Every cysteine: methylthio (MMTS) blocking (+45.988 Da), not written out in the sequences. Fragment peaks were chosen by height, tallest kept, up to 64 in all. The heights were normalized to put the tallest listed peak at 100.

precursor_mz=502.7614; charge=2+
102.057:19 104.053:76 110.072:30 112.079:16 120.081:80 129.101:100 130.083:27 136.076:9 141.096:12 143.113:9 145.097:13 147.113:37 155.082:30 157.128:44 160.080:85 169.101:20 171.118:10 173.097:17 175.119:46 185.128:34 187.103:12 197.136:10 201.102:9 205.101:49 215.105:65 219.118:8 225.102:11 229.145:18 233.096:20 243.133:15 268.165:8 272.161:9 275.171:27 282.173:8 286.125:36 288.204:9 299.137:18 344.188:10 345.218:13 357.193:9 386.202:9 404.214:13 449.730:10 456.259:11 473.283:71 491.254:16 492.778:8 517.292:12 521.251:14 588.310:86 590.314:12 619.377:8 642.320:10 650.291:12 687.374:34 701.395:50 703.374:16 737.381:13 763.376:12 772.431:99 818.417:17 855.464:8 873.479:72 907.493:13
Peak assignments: imm M 104.053 | y1+ 175.119 | a2+ 205.101 | b2+ 233.096 | b3-H2O+ 286.125 | y2+ 288.204 | y4-NH3+ 456.259 | y4+ 473.283 | y5+ 588.310 | y6+ 701.395 | y7+ 772.431 | y8-H2O+ 855.464 | y8+ 873.479
Best candidate: MTALDQGLR (confident)
Modified residues: none | Chemical formula: C41H73N13O14S | Calculated mass: 1003.5121 Da | Bonds covered: 7 of 8 | Taxon: Gallus gallus | Order taken from the database: Q6-G7

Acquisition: This one is from Gallus gallus. Sample conditions: strain: specific-pathogen-free White Leghorn; material: spleen; time: 4 days post-infection. The proteins were cleaved with trypsin. The instrument was Q Exactive.